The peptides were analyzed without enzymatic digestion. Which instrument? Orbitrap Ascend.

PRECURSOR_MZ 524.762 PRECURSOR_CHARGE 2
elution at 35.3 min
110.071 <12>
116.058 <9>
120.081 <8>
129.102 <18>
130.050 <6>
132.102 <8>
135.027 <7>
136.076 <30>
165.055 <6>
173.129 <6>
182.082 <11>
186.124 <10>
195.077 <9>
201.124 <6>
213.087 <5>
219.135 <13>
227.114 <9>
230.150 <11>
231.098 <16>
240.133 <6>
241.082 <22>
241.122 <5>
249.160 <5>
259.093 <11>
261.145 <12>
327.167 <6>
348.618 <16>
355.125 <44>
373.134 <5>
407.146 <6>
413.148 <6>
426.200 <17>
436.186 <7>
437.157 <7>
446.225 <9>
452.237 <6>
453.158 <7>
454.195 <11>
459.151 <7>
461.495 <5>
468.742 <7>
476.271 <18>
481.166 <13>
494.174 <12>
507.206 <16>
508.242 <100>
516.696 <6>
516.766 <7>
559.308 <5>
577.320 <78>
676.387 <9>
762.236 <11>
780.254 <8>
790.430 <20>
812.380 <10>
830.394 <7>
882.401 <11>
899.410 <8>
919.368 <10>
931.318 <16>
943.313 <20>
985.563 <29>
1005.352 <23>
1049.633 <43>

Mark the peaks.
ion	m/z
y1 +I	132.102
y2 +S	219.135
y4 +KE	476.271
y5 +T	577.320
y6 +V	676.387
y7 +N	790.430
b2 +EE	259.093
b3 +N	373.134
b7	830.394
y2-H2O	201.124
y5-H2O	559.308
b2-H2O	241.082
b3-H2O	355.125
b4-H2O	454.195
b7-H2O	812.380
b8-H2O	899.410
a2	231.098
int. TKES	446.225

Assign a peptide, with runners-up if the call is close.
EENVTKESI (very strong)

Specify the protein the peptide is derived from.
Calmin (CLMN, Q96JQ2), residues 852 to 860.

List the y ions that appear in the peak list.
y1, y2, y4, y5, y6 and y7.